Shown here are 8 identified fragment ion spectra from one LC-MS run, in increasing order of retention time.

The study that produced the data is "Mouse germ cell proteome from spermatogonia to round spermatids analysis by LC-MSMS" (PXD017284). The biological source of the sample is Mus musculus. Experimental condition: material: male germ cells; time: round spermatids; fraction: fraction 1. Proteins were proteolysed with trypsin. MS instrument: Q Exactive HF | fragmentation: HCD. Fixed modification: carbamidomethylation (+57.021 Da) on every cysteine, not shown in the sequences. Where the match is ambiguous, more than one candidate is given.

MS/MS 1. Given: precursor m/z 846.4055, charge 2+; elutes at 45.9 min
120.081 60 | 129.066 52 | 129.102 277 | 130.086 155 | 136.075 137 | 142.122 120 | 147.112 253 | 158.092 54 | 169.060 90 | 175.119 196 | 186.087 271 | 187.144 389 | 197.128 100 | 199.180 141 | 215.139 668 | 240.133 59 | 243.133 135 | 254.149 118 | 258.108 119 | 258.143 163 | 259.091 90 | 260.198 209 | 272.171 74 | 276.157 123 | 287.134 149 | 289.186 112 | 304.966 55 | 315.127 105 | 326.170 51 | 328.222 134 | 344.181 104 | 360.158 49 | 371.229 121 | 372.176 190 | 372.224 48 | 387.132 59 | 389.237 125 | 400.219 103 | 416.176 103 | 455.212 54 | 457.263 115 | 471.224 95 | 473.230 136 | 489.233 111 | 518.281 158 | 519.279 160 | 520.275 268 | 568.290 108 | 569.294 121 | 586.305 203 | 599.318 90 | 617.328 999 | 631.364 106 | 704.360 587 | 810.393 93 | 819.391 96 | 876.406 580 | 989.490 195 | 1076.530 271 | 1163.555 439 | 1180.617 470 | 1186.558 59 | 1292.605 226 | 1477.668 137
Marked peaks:
ion	m/z
y_1+ +K	147.11
y_2+ +E	276.16
y_4+ +PF	520.28
y_5+ +P	617.33
y_6+ +S	704.36
y_7+ +D	819.39
y_8+ +G	876.41
y_9+ +L	989.49
y_10+ +S	1076.53
y_11+ +S	1163.56
y_12+ +E	1292.61
y_14+ +GQ	1477.67
b_2+ +LT	215.14
b_4+ +GQ	400.22
y_1-H2O+	129.10
y_1-NH3+	130.09
y_2-H2O+	258.14
y_5-H2O+	599.32
b_2-H2O+	197.13
b_3-H2O+	254.15
a_2+	187.14
a_4+	372.22
internal GQ-CO	158.09
internal GQ	186.09
internal QE	258.11
internal TGQ	287.13
internal GQE	315.13
internal TGQE	416.18
internal PPFE	471.22
Imm-F	120.08
Proposed peptide: LTGQESSLGDSPPFEK
How sure: 0.99

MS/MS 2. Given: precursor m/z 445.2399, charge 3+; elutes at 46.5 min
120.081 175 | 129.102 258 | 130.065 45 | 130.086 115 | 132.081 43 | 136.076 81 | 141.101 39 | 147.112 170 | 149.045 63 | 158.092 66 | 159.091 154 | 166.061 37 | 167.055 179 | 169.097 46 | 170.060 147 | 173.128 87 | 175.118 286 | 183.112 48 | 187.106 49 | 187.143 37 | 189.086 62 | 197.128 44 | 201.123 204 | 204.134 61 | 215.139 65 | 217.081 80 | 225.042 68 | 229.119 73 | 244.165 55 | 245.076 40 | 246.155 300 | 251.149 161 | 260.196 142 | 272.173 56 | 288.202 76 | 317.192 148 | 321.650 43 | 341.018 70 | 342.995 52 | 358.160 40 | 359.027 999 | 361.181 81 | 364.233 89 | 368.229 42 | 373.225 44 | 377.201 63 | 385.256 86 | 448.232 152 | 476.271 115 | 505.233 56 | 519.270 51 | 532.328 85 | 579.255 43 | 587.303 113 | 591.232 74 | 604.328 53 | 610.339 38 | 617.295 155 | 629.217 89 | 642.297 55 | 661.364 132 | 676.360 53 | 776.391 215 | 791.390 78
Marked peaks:
ion	m/z
y_1+ +K	147.11
y_2+ +L	260.20
y_4+ +SE	476.27
y_5+ +Q	604.33
b_3+ +KMI	373.23
b_5+ +ED	617.30
y_1-H2O+	129.10
y_1-NH3+	130.09
y_5-NH3+	587.30
Proposed peptide: KMIEDLQSELK
How sure: 0.90

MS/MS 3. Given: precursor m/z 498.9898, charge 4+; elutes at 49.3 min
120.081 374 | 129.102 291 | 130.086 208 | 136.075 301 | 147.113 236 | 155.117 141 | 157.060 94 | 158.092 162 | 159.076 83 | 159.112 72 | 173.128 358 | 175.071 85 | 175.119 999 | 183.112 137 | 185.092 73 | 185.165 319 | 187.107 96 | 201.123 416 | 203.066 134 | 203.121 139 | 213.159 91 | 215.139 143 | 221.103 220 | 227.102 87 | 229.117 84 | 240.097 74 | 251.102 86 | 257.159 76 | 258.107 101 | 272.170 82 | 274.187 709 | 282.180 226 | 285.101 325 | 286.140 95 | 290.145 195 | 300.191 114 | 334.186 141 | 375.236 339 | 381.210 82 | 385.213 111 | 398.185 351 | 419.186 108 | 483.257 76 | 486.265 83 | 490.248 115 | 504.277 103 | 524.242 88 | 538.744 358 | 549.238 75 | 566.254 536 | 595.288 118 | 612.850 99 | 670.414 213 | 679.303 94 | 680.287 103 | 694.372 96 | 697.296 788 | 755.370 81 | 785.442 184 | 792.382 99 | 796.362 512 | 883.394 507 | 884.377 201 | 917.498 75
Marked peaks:
ion	m/z
y_1+ +R	175.12
y_2+ +V	274.19
y_3+ +T	375.24
y_4+ +E	504.28
b_2+ +M(+15.99)H	285.10
b_3+ +L	398.19
b_9++	538.74
b_10++ +L	595.29
y_1-NH3+	158.09
y_2-NH3+	257.16
y_4-H2O+	486.27
b_2-CH4SO+	221.10
b_3-CH4SO+	334.19
internal PESLHD	679.30
Proposed peptide: M(+15.99)HLPESLHDLADNETVR
How sure: 0.99
Likely also present: LSVMFEDR, charge 2, m/z 498.74; its peaks: b_2+ 201.12, y_2+ 290.15, b_3+ 300.19, y_3+ 419.19, y_4+ 566.25, y_5+ 697.30, y_6+ 796.36, y_7+ 883.39

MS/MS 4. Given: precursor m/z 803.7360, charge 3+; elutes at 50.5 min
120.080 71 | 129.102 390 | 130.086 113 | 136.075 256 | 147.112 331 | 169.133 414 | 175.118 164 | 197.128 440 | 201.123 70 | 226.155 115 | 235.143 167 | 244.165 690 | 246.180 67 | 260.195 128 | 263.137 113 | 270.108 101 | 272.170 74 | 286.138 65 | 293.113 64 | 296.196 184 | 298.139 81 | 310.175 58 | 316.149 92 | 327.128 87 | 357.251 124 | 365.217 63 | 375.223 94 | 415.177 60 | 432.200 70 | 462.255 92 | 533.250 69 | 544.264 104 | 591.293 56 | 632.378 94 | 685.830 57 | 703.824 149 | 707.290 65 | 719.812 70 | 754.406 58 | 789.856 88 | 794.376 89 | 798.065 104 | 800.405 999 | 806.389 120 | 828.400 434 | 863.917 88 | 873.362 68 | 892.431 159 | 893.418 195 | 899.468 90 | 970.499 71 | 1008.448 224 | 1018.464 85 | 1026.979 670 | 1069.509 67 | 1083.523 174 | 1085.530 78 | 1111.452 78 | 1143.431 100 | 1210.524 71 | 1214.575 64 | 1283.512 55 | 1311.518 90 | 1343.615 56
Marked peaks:
ion	m/z
y_1+ +K	147.11
y_2+ +P	244.17
y_3+ +L	357.25
y_8+	754.41
b_9+	873.36
b_13++	685.83
b_16++ +LGD	828.40
b_17++ +A	863.92
b_18++ +G	892.43
b_21++ +PGD	1026.98
b_22++ +L	1083.52
y_1-H2O+	129.10
y_1-NH3+	130.09
y_2-H2O+	226.16
b_21-NH3++	1018.46
prec-NH3+++	798.07
internal PGD	270.11
internal LGD	286.14
internal GPGD	327.13
Proposed peptide: RDSVGGEGDREVLLGDAGPGDLPK
How sure: 0.90

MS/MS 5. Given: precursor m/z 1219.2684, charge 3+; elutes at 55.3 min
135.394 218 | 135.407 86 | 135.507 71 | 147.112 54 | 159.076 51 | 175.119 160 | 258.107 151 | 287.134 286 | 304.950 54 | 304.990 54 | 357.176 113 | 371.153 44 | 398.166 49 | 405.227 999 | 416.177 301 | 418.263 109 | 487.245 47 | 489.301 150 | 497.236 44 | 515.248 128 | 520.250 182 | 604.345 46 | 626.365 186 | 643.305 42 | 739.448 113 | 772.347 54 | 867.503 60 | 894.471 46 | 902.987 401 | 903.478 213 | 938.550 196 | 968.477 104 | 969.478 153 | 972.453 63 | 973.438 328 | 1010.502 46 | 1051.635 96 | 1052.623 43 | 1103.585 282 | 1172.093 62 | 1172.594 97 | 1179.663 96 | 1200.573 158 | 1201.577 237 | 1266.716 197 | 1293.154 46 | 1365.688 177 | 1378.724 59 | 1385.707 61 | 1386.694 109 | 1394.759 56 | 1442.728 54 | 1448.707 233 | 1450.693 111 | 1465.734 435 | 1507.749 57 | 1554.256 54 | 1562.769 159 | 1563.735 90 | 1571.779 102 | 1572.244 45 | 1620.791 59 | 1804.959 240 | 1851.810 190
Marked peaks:
ion	m/z
y_1+ +K	147.11
y_4+ +SLA	418.26
y_5+ +A	489.30
y_6+ +H	626.37
y_7+ +L	739.45
y_8+ +Q	867.50
y_9+ +A	938.55
y_10+ +L	1051.64
y_12+ +SQ	1266.72
y_13+ +Q	1394.76
y_17+	1804.96
y_17++	902.99
y_22++	1172.09
y_24++ +EI	1293.15
y_27++ +EAV	1442.73
y_30++ +VQE	1620.79
b_2+ +TG	159.08
b_3+ +Q	287.13
b_4+ +E	416.18
b_5+ +V	515.25
b_6+ +Q	643.31
b_7+ +E	772.35
b_13+	1450.69
b_17+	1851.81
y_17-NH3++	894.47
y_29-NH3++	1562.77
b_4-H2O+	398.17
b_5-H2O+	497.24
internal QE	258.11
internal QEV	357.18
y_22++ isotope	1172.59
Proposed peptide: TGQEVQEEAVEIHSEGQPGQQQSQLAQLHASLAK
How sure: 0.99

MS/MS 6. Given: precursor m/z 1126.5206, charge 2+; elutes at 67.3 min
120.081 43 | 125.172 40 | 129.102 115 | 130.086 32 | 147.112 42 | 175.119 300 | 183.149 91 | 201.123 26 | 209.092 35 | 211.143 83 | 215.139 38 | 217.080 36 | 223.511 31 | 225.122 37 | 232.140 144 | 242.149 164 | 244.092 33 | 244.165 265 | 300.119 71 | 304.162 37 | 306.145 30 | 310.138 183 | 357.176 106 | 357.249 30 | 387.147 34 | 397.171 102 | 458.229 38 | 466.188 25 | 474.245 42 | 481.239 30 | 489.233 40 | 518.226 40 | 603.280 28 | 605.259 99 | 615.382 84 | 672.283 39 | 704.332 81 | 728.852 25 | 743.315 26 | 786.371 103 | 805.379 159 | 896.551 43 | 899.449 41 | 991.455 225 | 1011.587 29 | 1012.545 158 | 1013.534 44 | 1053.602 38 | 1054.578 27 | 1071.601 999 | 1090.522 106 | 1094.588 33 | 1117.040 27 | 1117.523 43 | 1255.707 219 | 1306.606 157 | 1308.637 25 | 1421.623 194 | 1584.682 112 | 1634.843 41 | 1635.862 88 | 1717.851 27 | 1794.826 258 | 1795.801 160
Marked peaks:
ion	m/z
y_1+ +R	175.12
y_2+ +G	232.14
y_5+ +GQG	474.25
y_6+ +E	603.28
y_7+ +T	704.33
y_8+ +T	805.38
y_9+ +W	991.46
y_10+ +V	1090.52
y_12+ +SE	1306.61
y_13+ +D	1421.62
y_14+ +Y	1584.68
y_16+ +PL	1794.83
b_2+ +LQ	242.15
b_3+ +D	357.18
b_4+ +T	458.23
b_2-NH3+	225.12
prec-H2O++	1117.52
internal PLYD	489.23
internal WTTE	518.23
Proposed peptide: LQDTPLYDSEVWTTEGQGGR
How sure: 0.99

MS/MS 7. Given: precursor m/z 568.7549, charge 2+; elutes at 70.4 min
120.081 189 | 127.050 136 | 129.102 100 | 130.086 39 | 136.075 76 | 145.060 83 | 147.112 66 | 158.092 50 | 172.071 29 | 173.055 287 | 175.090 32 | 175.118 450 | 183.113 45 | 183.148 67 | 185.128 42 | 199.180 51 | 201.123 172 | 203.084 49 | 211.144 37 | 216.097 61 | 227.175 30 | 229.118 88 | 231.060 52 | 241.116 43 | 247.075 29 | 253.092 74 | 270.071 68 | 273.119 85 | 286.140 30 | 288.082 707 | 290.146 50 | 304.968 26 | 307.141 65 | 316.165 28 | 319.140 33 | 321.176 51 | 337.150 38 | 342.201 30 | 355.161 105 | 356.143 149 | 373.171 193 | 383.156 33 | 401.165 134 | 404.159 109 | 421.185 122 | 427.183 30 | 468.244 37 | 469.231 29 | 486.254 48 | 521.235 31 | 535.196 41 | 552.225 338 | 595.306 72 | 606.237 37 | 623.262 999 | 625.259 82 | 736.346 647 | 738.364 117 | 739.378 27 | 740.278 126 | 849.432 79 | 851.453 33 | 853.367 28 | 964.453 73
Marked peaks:
ion	m/z
y_1+ +R	175.12
y_2+ +D	290.15
y_3+ +M	421.19
y_4+ +M	552.23
y_5+ +A	623.26
y_6+ +L	736.35
y_7+ +L	849.43
y_8+ +D	964.45
b_2+ +GD	173.06
b_3+ +D	288.08
b_4+ +L	401.17
y_1-NH3+	158.09
y_2-NH3+	273.12
y_3-NH3+	404.16
y_4-NH3+	535.20
y_5-NH3+	606.24
b_3-H2O+	270.07
b_4-H2O+	383.16
a_2+	145.06
a_4+	373.17
internal AM-CO	175.09
internal LA	185.13
internal LL-CO	199.18
internal DL-CO	201.12
internal AM	203.08
internal LL	227.18
internal DL	229.12
internal DD	231.06
internal MD	247.08
internal LAM	316.17
internal DLL	342.20
Proposed peptide: GDDLLAMMDR
How sure: 0.99
Likely also present: HDSLDGDILGNFVSSK, charge 3, m/z 568.61; its peaks: y_1+ 147.11, b_2+ 253.09, y_3+ 321.18, b_6+ 625.26, b_7+ 740.28, b_8+ 853.37

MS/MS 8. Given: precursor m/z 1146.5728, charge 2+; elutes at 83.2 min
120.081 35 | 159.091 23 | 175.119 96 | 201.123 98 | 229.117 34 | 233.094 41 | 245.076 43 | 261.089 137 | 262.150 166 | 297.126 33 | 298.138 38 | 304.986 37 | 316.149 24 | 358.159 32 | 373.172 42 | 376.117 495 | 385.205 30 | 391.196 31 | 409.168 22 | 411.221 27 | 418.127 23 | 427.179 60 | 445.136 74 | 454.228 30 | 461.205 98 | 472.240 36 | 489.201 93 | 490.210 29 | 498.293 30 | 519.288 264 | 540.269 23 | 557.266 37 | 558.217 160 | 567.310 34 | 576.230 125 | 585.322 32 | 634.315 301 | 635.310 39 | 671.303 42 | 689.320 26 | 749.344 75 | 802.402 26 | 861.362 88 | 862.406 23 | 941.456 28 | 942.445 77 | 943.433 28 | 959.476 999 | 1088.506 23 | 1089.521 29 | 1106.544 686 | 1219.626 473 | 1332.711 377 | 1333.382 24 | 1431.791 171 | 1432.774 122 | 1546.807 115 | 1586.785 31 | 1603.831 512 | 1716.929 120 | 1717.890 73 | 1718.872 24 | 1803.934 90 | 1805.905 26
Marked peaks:
ion	m/z
y_1+ +R	175.12
y_2+ +S	262.15
y_3+ +E	391.20
y_4+ +K	519.29
y_5+ +D	634.32
y_6+ +D	749.34
y_8+ +PI	959.48
y_9+ +F	1106.54
y_10+ +L	1219.63
y_11+ +L	1332.71
y_12+ +V	1431.79
y_13+ +D	1546.81
y_14+ +G	1603.83
y_15+ +L	1716.93
y_16+ +S	1803.93
b_2+ +ME	261.09
b_3+ +D	376.12
b_4+ +L	489.20
b_5+ +S	576.23
b_6+ +L	689.32
b_8+ +GD	861.36
y_8-H2O+	941.46
y_8-NH3+	942.45
y_9-NH3+	1089.52
b_5-H2O+	558.22
b_6-H2O+	671.30
a_2+	233.09
a_4+	461.21
internal LS	201.12
internal DL	229.12
internal ED	245.08
internal DLS-H2O	298.14
internal DLS	316.15
internal EDL	358.16
internal DKE	373.17
internal LGDV	385.21
internal IDDK	472.24
Imm-F	120.08
Proposed peptide: MEDLSLGDVLLFPIDDKESR
How sure: 0.99